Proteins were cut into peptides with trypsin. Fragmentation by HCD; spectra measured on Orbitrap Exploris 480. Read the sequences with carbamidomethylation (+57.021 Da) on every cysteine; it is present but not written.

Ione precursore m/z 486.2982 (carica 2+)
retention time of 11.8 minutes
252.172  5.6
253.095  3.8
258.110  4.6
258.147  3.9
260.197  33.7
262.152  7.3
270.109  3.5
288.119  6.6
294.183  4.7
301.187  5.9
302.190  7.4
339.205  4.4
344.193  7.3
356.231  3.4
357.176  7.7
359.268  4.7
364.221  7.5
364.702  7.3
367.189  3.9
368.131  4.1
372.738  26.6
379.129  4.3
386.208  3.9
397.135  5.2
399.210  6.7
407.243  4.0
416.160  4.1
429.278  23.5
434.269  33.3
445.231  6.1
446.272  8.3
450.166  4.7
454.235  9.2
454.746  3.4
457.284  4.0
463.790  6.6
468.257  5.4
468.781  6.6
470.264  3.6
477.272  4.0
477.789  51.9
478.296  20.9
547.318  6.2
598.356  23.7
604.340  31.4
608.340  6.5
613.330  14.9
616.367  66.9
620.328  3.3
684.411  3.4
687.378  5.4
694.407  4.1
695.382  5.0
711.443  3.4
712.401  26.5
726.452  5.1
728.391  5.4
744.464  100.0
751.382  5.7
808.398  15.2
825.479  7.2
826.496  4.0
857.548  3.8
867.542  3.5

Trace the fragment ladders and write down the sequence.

Precursor m/z = 486.2982, charge = 2+, neutral mass = 970.582 Da.

Starting from water plus a proton (19.018), the y series reads from the C-terminus:
y2 260.197: +241.179 = a mass that would fit K + L/I
y3 359.268: +99.071 = V
y ion 616.367: +257.099 = a mass that would fit A + W, or C(+57.02) + P, or E + Q
y ion 744.464: +128.097 = K
y ion 857.548: +113.084 = L/I
Remainder from the last y ion to MH+: 114.04 = N

Take a proton (1.007) as the start and read the b series from the N-terminus:
b ion 356.231: +355.224 = an unresolved gap
b ion 613.330: +257.099 = a mass that would fit A + W, or C(+57.02) + P, or E + Q
b ion 712.401: +99.071 = V
b ion 825.479: +113.078 = L/I
Remaining mass between the last b ion and MH+ - H2O: 128.10 = K

These steps get as far as NLK[257.099 Da]VLK, leaving the gaps open. Read L as L or I.

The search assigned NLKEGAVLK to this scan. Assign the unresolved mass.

- EGA: calculated 257.101, observed 257.099
Calculated mass 970.581 Da; observed 970.582 Da.

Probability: 0.99
Fragment matches:
int. EGA	258.110
int. KE	258.147
y2	260.197
b3-NH3	339.205
b3	356.231
int. EGAV	357.176
y3	359.268
y7-NH3^2	364.221
y7^2	372.738
int. KEGA	386.208
y8^2	429.278
p-NH3^2	477.789
y6-H2O	598.356
b6	613.330
y6	616.367
b7-NH3	695.382
b7	712.401
y7-H2O	726.452
y7	744.464
b8	825.479
y8	857.548
Looks chimeric with: YGM(+15.99)GTAISR, charge 2, m/z 486.23; its peaks: y2 262.152, b3 368.131, y4 446.272, y5 547.318, y6 604.340, y7 751.382, y8 808.398